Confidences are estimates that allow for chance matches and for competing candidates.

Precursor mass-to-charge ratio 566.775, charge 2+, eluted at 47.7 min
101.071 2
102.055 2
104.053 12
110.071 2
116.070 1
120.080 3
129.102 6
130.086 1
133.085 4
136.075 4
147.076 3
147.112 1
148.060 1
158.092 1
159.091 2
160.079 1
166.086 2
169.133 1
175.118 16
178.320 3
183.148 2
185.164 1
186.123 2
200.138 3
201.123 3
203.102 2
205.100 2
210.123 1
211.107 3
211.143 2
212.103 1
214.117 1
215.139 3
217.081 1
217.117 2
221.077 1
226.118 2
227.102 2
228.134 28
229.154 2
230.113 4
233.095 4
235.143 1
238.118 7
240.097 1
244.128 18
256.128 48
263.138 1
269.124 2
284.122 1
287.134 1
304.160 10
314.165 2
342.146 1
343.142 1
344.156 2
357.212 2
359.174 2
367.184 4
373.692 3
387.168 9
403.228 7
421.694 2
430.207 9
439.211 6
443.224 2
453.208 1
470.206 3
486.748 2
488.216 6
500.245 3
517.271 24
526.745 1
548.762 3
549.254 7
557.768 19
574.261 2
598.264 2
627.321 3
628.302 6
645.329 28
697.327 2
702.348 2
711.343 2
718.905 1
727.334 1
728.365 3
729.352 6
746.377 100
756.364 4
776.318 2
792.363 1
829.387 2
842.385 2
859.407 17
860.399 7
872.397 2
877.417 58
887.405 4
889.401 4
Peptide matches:
1. [Formyl]-NIMTQNVER (85%)
Formula: C45H77N15O17S | Calculated mass: 1131.5343 Da | Explained intensity: 75% | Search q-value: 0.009 | Precursor neutral mass: 1131.535 Da | Residues whose order the peaks leave open: N1-I2
What each peak is: {"y1": 175.118, "y2": 304.160, "y3": 403.228, "y4": 517.271, "y5": 645.329, "y6": 746.377, "y6^2": 373.692, "y7": 877.417, "y7^2": 439.211, "b2": 256.128, "b3": 387.168, "b4": 488.216, "b7": 829.387, "y1-NH3": 158.092, "y2-NH3": 287.134, "y4-NH3": 500.245, "y5-H2O": 627.321, "y5-NH3": 628.302, "y5-H2O^2": 314.165, "y6-H2O": 728.365, "y6-NH3": 729.352, "y7-H2O": 859.407, "y7-H2O^2": 430.207, "y8-H2O^2": 486.748, "b2-H2O": 238.118, "b4-H2O": 470.206, "b5-H2O": 598.264, "a2": 228.134, "a3": 359.174, "prec-H2O^2": 557.768, "int. NV-CO": 186.123, "int. MT-CO": 205.100, "int. TQ-H2O": 212.103, "int. NV": 214.117, "int. TQ": 230.113, "int. MT": 233.095, "int. TQN": 344.156, "int. TQNV": 443.224, "imm Q": 101.071, "imm E": 102.055, "imm M": 104.053}

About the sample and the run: Sample organism: Homo sapiens. Enzyme: trypsin. Spectra were acquired by HCD fragmentation; the instrument was LTQ Orbitrap.